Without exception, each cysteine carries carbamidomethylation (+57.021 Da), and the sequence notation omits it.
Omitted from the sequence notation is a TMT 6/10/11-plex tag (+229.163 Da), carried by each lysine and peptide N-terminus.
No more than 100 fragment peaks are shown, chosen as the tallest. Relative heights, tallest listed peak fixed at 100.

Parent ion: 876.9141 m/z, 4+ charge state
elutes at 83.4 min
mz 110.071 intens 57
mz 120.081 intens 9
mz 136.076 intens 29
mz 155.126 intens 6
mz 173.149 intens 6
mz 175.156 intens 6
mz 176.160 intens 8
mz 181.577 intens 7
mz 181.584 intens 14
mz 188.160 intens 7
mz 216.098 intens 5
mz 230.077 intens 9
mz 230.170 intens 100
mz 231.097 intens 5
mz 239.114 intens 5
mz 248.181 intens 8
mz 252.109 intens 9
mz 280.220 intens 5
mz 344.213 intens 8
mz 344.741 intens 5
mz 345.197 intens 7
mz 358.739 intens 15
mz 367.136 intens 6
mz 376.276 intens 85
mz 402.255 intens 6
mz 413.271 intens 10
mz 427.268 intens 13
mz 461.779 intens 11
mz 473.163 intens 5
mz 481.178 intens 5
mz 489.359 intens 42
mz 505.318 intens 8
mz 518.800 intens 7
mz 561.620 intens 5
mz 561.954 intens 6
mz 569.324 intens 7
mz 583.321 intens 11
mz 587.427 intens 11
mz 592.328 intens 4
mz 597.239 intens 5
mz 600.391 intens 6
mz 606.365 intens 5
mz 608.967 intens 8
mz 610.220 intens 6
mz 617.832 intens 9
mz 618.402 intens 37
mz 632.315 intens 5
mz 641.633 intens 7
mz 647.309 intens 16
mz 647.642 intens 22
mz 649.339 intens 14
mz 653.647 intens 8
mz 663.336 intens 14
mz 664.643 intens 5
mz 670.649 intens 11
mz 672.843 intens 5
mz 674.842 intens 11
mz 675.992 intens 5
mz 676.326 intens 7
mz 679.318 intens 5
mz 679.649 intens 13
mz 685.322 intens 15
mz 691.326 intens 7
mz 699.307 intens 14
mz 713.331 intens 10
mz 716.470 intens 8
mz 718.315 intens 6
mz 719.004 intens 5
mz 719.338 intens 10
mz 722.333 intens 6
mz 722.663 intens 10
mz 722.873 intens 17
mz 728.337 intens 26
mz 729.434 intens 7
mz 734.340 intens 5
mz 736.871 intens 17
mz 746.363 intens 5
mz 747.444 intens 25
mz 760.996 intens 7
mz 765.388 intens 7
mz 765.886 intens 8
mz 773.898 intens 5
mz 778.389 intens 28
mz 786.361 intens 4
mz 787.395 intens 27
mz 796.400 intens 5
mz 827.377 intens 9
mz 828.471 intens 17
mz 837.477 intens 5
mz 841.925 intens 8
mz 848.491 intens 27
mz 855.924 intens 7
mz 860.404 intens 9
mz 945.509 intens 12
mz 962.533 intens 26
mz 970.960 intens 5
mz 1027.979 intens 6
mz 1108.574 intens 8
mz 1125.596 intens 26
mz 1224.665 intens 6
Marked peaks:
- 376.276: y1 +K
- 489.359: y2 +L
- 618.402: y3 +E
- 747.444: y4 +E
- 848.491: y5 +T
- 962.533: y6 +N
- 1125.596: y7 +Y
- 1224.665: y8 +V
- 587.427: b1 +K
- 716.470: b2 +E
- 358.739: b2^2
- 427.268: b3^2 +H
- 632.315: b6^2 +S[Phospho]NE
- 760.996: b14^3
- 600.391: y3-18
- 729.434: y4-18
- 945.509: y6-17
- 1108.574: y7-17
- 461.779: b4-98^2
- 518.800: b5-98^2
- 583.321: b6-98^2
- 663.336: b7-98^2
- 736.871: b8-98^2
- 787.395: b9-98^2
- 827.377: b9-18^2
- 855.924: b10-98^2
- 216.098: internal-NT
- 230.077: internal-ND
- 231.097: internal-TE
- 239.114: internal-TH
- 252.109: internal-HN
- 367.136: internal-HND
- 473.163: internal-NDNE
- 481.178: internal-HNDN
- 110.071: H immonium
- 120.081: F immonium
- 136.076: Y immonium
- 230.170: whole tag
Peptide: KEHS[Phospho]NECFTHNDNEVYNTEELK, 0.99
Modified residues: phosphorylation on S4; Precursor mass error: -0.0 ppm; Explained intensity: 57%; Cleavages seen: 12 of 21; Species: Plasmodium falciparum; Measured neutral mass: 3503.627 Da; Residues whose order the peaks leave open: S4-E6, C7-E14

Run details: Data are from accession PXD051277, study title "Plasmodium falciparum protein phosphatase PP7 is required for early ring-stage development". Source organism: Plasmodium falciparum 3D7. Sample details: strain: 3D7 DiCre PP7-HA:loxP; material: schizonts (saponin-lysed parasite pellet); medium: RPMI 1640 with Albumax II in human erythrocytes; extract: SMOAC phosphopeptide enrichment, basic reversed-phase fractionation; tmt channels: vehicle (DMSO) vs rapamycin-induced PP7 disruption, 5 each; fraction: fraction 4. enzyme=trypsin. The mass spectrometer used was Orbitrap Eclipse, with HCD as the fragmentation method.